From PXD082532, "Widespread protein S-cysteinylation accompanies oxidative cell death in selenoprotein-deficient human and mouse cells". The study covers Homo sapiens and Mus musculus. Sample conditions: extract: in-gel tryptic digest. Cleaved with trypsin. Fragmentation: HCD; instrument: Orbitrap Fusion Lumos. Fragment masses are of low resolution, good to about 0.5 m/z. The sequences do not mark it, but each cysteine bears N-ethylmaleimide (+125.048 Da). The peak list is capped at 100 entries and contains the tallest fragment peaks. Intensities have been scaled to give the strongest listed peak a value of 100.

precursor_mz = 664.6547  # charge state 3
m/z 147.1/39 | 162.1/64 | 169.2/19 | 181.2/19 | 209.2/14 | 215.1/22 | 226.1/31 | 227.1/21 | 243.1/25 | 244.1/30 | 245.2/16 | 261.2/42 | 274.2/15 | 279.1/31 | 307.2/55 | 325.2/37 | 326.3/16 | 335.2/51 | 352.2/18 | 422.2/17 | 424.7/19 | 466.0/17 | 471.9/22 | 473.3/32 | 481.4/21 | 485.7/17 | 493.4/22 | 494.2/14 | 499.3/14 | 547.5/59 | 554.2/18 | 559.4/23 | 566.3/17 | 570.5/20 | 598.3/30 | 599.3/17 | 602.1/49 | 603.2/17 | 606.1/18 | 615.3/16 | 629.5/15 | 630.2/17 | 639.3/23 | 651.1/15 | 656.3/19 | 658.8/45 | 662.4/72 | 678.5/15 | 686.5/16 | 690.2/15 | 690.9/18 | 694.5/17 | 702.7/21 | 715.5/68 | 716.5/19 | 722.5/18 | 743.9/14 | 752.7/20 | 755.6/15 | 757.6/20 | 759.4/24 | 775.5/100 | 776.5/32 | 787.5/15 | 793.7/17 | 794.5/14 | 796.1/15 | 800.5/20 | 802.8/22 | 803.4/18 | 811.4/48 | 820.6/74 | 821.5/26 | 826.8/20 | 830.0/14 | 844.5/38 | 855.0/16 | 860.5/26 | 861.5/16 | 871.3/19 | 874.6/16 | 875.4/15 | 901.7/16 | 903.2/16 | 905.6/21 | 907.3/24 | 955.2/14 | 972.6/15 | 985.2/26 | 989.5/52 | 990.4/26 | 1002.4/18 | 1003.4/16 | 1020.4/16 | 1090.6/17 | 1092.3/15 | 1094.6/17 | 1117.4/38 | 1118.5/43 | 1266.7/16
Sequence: (+42.01)-FYHDWNDKEIEVLNK (prob. 0.75)
Measured neutral mass: 1990.942 Da
Ions assigned: y1 (147.1), y2 (261.2), y4 (473.3), y6 (715.5), y7 (844.5), y8 (972.6), y11^2 (694.5), y13^2 (820.6), y13^3 (547.5), b7 (1020.4), b9^2 (639.3), y2-H2O (243.1), y2-NH3 (244.1), b2-H2O (335.2), b7-H2O (1002.4), a1 (162.1), a2 (325.2), prec-H2O^3 (658.8), y6 iso1 (716.5)